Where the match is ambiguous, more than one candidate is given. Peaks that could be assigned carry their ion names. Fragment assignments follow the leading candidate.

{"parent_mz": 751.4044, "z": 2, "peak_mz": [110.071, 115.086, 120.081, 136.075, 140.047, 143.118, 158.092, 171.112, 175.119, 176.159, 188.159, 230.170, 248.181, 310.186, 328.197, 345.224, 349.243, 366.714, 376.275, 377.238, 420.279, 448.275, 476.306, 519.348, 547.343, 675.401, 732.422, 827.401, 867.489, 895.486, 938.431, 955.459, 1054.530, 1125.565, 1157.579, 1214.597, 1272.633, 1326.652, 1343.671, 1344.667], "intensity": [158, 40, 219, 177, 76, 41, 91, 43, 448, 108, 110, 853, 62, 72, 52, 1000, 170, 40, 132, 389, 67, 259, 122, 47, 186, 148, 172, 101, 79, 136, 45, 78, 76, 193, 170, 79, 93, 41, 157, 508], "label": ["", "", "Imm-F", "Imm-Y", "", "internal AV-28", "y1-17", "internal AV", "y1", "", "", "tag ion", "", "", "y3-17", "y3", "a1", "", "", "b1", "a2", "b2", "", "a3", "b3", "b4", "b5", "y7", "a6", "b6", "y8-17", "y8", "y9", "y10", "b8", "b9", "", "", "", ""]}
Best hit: (+229.16)-FAVQGYFDGLR (99%)
Precursor mass error: +1.0 ppm
Bonds covered: 9 of 10
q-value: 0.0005
Organism: Nematostella vectensis
Neutral mass: 1500.794 Da
Residues whose order the peaks leave open: F7-D8

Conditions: Origin (species): Nematostella vectensis. Sample details: material: decellularized mesoglea (extracellular matrix). The sample was digested using trypsin. The measurements were made on Q Exactive.